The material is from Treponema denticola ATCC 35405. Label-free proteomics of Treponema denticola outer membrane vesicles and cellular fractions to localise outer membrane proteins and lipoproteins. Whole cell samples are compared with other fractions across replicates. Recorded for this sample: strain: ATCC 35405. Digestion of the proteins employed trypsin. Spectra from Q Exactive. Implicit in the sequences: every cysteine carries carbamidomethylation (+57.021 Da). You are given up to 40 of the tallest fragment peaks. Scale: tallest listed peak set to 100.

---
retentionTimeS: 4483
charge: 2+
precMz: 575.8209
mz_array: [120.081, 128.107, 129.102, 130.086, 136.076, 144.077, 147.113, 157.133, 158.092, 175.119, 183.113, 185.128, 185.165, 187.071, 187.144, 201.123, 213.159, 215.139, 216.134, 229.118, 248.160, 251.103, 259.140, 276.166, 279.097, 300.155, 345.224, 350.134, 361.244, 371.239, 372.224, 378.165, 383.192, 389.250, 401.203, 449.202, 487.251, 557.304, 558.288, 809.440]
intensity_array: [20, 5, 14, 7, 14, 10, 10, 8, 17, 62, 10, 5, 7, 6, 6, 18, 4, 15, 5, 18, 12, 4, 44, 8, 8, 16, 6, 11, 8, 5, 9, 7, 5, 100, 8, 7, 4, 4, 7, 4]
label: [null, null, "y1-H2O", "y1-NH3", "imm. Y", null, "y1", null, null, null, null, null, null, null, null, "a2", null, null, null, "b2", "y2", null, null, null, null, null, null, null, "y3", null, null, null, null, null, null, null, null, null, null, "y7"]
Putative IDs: {"LDLADYVITK": "near certain, 99%"}
PTMs: none
Chemical formula: C53H87N11O17
Theoretical neutral mass: 1149.6281 Da
Intensity explained: 20%
Bond coverage: 5 of 9
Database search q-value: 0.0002
Stretches of unproven order: L1-D2, A4-V7